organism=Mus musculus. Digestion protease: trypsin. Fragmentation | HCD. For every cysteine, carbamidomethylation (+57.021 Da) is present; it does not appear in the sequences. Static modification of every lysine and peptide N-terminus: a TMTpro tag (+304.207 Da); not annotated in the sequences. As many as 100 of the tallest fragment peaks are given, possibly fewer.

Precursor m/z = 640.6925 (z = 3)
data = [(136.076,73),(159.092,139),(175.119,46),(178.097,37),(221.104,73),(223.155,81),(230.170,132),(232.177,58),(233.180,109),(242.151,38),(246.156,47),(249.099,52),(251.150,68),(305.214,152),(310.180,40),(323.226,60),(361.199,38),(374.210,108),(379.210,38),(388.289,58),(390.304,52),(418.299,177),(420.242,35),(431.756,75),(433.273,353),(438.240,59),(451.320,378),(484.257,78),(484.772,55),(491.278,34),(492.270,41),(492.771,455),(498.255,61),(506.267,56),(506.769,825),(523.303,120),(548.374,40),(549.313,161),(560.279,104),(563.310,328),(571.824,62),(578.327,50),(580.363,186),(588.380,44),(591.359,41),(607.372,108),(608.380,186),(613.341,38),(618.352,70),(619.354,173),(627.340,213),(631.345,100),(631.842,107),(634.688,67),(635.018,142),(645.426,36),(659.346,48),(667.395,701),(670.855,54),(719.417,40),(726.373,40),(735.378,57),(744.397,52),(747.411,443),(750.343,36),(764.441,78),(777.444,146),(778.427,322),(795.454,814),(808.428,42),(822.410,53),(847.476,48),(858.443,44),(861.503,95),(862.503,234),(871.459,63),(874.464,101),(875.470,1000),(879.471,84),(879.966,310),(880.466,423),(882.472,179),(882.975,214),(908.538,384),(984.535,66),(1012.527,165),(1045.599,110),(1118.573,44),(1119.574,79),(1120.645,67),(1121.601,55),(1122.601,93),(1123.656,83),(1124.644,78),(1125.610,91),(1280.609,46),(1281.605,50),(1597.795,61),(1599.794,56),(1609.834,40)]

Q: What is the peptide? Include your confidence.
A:
1. QWQQHIQSEK | very strong

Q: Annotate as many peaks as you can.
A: 159.092 imm. W; 223.155 int HI-CO; 242.151 int IQ; 251.150 int HI; 305.214 cleaved tag; 379.210 int QHI; 433.273 b1; 451.320 y1; 498.255 b5-NH3 2+; 506.769 b5 2+; 523.303 y6 2+; 563.310 b6 2+; 578.327 y7-H2O 2+; 580.363 y2; 591.359 a2; 619.354 b2; 627.340 b7 2+; 634.688 parent-H2O 3+; 635.018 parent-NH3 3+; 667.395 y3; 670.855 b8 2+; 719.417 a3; 726.373 b9-H2O 2+; 735.378 b9 2+; 744.397 y9 2+; 747.411 b3; 777.444 y4-H2O; 778.427 y4-NH3; 795.454 y4; 847.476 a4; 858.443 b4-NH3; 875.470 b4; 908.538 y5; 984.535 a5; 1012.527 b5; 1045.599 y6; 1125.610 b6

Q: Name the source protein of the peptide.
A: Zinc finger CCCH type containing 7B (Zc3h7b, F8VPP8), residues 857 to 866.